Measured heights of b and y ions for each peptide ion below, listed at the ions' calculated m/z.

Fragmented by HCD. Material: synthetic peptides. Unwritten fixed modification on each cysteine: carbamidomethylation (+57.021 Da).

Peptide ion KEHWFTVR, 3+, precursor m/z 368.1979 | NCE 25
175.1190:1800 (y(1))
188.1212:300 (y(3)^2)
198.1055:300 (b(3)^2)
258.1448:100 (b(2))
261.6554:400 (y(4)^2)
274.1874:1500 (y(2))
291.1452:600 (b(4)^2)
354.6950:1200 (y(5)^2)
364.6794:900 (b(5)^2)
375.2350:9999 (y(3))
395.2037:3300 (b(3))
423.2245:700 (y(6)^2)
487.7458:1999 (y(7)^2)
522.3035:6401 (y(4))
581.2831:700 (b(4))
708.3828:1700 (y(5))

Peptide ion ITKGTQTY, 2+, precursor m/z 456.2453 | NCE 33
182.0812:9999 (y(1))
215.1390:1999 (b(2))
283.1288:4699 (y(2))
315.1845:300 (b(6)^2)
365.7083:300 (b(7)^2)
400.2554:300 (b(4))
411.1874:200 (y(3))
501.3031:600 (b(5))
569.2566:200 (y(5))
629.3617:1800 (b(6))
697.3515:4299 (y(6))
730.4094:1000 (b(7))
798.3992:6899 (y(7))

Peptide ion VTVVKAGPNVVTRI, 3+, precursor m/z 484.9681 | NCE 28
201.1234:3701 (b(2))
244.6632:100 (y(4)^2)
300.1918:300 (b(3))
389.2507:1000 (y(3))
399.7452:200 (y(7)^2)
433.7584:100 (b(9)^2)
488.3191:1700 (y(4))
527.8220:5097 (y(10)^2)
577.3562:6899 (y(11)^2)
587.3875:400 (y(5))
626.8904:9999 (y(12)^2)
655.4138:200 (b(7))
677.4142:7001 (y(13)^2)
701.4304:200 (y(6))
798.4832:700 (y(7))
855.5047:1700 (y(8))
866.5094:400 (b(9))
926.5418:2199 (y(9))
1054.6367:500 (y(10))

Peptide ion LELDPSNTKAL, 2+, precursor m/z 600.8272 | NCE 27
132.1019:300 (y(1))
203.1390:500 (y(2))
243.1339:9999 (b(2))
331.2340:500 (y(3))
356.2180:1000 (b(3))
365.7083:2199 (y(7)^2)
423.2218:200 (y(8)^2)
432.2816:400 (y(4))
471.2449:2600 (b(4))
479.7638:500 (y(9)^2)
535.2798:500 (b(10)^2)
544.2852:200 (y(10)^2)
546.3246:300 (y(5))
633.3566:400 (y(6))
730.4094:8700 (y(7))
845.4363:2700 (y(8))
870.4203:300 (b(8))
958.5204:4199 (y(9))
998.5153:200 (b(9))
1069.5524:300 (b(10))
1087.5630:700 (y(10))

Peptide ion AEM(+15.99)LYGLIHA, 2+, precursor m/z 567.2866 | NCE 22
201.0870:3000 (b(2))
227.1139:1999 (y(2))
340.1979:1200 (y(3))
348.1224:5898 (b(3))
453.2820:800 (y(4))
461.2065:3200 (b(4))
467.2468:9999 (y(8)^2)
510.3035:7900 (y(5))
522.7628:1500 (b(9)^2)
531.7681:1500 (y(9)^2)
624.2698:2900 (b(5))
673.3668:8300 (y(6))
681.2913:500 (b(6))
786.4509:5698 (y(7))
794.3753:700 (b(7))
907.4594:600 (b(8))
933.4863:4399 (y(8))

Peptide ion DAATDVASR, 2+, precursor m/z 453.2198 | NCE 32
175.1190:2300 (y(1))
187.0713:9999 (b(2))
258.1085:1800 (b(3))
262.1510:1500 (y(2))
324.6692:300 (y(6)^2)
333.1881:3601 (y(3))
359.1561:400 (b(4))
432.2565:7001 (y(4))
547.2834:8598 (y(5))
648.3311:8998 (y(6))
719.3682:9101 (y(7))
790.4053:400 (y(8))

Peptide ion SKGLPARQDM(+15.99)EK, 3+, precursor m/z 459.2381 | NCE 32
147.1128:1800 (y(1))
216.1343:1999 (b(2))
273.1557:400 (b(3))
276.1554:600 (y(2))
386.2398:300 (b(4))
423.1908:1000 (y(3))
477.2618:400 (b(9)^2)
495.7373:9999 (y(8)^2)
552.2793:1000 (y(9)^2)
580.7900:9501 (y(10)^2)
893.4146:400 (y(7))
990.4673:2400 (y(8))

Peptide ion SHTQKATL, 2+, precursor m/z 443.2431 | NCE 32
132.1019:1100 (y(1))
225.0982:9999 (b(2))
233.1496:2099 (y(2))
326.1459:1100 (b(3))
377.6957:900 (b(7)^2)
399.7271:1500 (y(7)^2)
432.2816:1800 (y(4))
454.2045:800 (b(4))
653.3365:1400 (b(6))
661.3879:1999 (y(6))

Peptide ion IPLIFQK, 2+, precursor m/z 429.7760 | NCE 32
147.1128:1300 (y(1))
211.1441:5800 (b(2))
275.1714:1899 (y(2))
324.2282:2900 (b(3))
373.2340:9999 (y(6)^2)
422.2398:5000 (y(3))
437.3122:100 (b(4))
535.3239:6298 (y(4))
648.4079:5000 (y(5))
745.4607:3999 (y(6))

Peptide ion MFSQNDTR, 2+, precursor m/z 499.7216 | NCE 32
175.1190:400 (y(1))
276.1666:3999 (y(2))
279.1162:1300 (b(2))
360.6672:100 (y(6)^2)
366.1482:300 (b(3))
391.1936:300 (y(3))
434.2014:200 (y(7)^2)
505.2365:1300 (y(4))
633.2951:1300 (y(5))
720.3271:9999 (y(6))
867.3955:2700 (y(7))

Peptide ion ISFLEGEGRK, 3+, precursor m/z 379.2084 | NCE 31
147.1128:300 (y(1))
201.1234:900 (b(2))
273.6534:500 (y(5)^2)
338.1747:600 (y(6)^2)
348.1918:1000 (b(3))
360.2354:2400 (y(3))
394.7167:1999 (y(7)^2)
468.2509:800 (y(8)^2)
489.2780:700 (y(4))
511.7669:1100 (y(9)^2)
546.2994:8900 (y(5))
675.3420:9999 (y(6))
788.4261:5800 (y(7))